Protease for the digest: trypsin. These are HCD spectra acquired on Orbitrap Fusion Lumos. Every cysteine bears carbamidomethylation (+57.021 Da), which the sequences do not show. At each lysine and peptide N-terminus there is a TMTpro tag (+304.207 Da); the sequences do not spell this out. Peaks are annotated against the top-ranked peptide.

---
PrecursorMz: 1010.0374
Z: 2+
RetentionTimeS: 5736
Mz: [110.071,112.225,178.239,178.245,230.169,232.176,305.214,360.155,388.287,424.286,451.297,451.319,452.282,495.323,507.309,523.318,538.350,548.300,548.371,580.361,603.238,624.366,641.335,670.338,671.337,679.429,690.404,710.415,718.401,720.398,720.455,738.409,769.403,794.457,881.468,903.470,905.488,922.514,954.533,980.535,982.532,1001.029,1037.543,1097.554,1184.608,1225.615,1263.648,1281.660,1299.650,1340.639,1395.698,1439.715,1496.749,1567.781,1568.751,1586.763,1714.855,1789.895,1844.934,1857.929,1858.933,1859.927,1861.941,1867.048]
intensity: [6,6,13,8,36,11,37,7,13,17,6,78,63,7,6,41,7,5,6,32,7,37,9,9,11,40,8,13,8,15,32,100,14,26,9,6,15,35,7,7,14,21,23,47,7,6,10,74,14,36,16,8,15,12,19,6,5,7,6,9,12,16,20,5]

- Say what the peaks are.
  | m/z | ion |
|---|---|
| 451.319 | y1 |
| 580.361 | y2 |
| 679.429 | y3 |
| 794.457 | y4 |
| 922.514 | y5 |
| 1037.543 | y6 |
| 1184.608 | y7 |
| 1281.660 | y8 |
| 641.335 | y8++ |
| 1395.698 | y9 |
| 1496.749 | y10 |
| 1567.781 | y11 |
| 452.282 | b1 |
| 523.318 | b2 |
| 624.366 | b3 |
| 738.409 | b4 |
| 982.532 | b6 |
| 1097.554 | b7 |
| 1225.615 | b8 |
| 1340.639 | b9 |
| 1439.715 | b10 |
| 1568.751 | b11 |
| 905.488 | y5-NH3 |
| 1263.648 | y8-H2O |
| 720.398 | b4-H2O |
| 424.286 | a1 |
| 495.323 | a2 |
| 710.415 | a4 |
| 954.533 | a6 |
| 1001.029 | precursor-H2O++ |
| 360.155 | internal PFD |
| 603.238 | internal PFDQD |
| 305.214 | intact tag |

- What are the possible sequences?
  FATNPFDQDVEK (99%)

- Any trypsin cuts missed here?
  Zero missed sites.

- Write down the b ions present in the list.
  b1, b2, b3, b4, b6, b7, b8, b9, b10 and b11.

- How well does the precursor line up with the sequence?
  The mass error is -0.2 ppm, as the calculated m/z is 1010.0376.